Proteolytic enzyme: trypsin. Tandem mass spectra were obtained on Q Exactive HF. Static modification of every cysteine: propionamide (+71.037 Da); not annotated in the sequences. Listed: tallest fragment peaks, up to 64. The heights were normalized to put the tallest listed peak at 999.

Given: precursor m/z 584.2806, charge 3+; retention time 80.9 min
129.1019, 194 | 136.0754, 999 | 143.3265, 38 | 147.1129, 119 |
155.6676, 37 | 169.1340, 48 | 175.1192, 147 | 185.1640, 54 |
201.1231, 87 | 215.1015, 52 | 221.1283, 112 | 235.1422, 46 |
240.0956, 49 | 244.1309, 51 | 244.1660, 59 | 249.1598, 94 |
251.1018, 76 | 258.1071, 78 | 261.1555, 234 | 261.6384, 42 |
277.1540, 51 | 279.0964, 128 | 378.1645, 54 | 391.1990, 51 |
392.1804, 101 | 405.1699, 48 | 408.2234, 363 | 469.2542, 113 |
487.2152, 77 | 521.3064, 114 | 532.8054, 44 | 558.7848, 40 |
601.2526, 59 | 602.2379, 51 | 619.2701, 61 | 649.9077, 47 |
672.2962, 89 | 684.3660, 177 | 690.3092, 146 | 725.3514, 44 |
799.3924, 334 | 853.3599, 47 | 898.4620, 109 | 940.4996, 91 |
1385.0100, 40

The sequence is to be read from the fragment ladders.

Converting the precursor at m/z 584.2806 (3+) to neutral mass gives 1749.820 Da.

From a start of water plus a proton (19.018), the y ions read from the C-terminal end:
y1 147.1129: +128.0951 = K
y2 261.1555: +114.0426 = N
y3 408.2234: +147.0679 = F
y4 521.3064: +113.0830 = L/I
y5 684.3660: +163.0596 = Y
y6 799.3924: +115.0264 = D
y7 898.4620: +99.0696 = V
Spacing between the final y ion and MH+: 852.37 = an open gap

Start at 1.007 (a proton) and follow the b series from the N-terminus:
b2 258.1071: +257.0998 = tentatively A + W, or E + Q, order unknown
b3 405.1699: +147.0628 = F
b5 619.2701: +214.1002 = tentatively D + V, order unknown
b6 690.3092: +71.0391 = A
b7 853.3599: +163.0507 = Y

Reading, N- to C-terminus: [257.0998 Da]F[214.1002 Da]AYVDYLFNK (unresolved stretches are given as masses). I and L are not distinguished.

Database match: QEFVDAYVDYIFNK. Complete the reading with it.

QE weighs 257.101, for the gap of 257.0998.
VD weighs 214.095, for the gap of 214.1002.
Peptide mass: 1749.825 Da (calculated).

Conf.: 99%
Matched peaks:
129.1019	y(1)-H2O
136.0754	immonium Y
147.1129	y(1)
215.1015	internal VD
240.0956	b(2)-H2O
244.1309	y(2)-NH3
249.1598	internal YI-CO
251.1018	internal DY-CO
258.1071	b(2)
261.1555	y(2)
277.1540	internal YI
279.0964	internal DY
378.1645	internal YVD
391.1990	y(3)-NH3
392.1804	internal DYI
405.1699	b(3)
408.2234	y(3)
487.2152	b(4)-NH3
521.3064	y(4)
601.2526	b(5)-H2O
602.2379	b(5)-NH3
619.2701	b(5)
672.2962	b(6)-H2O
684.3660	y(5)
690.3092	b(6)
799.3924	y(6)
853.3599	b(7)
898.4620	y(7)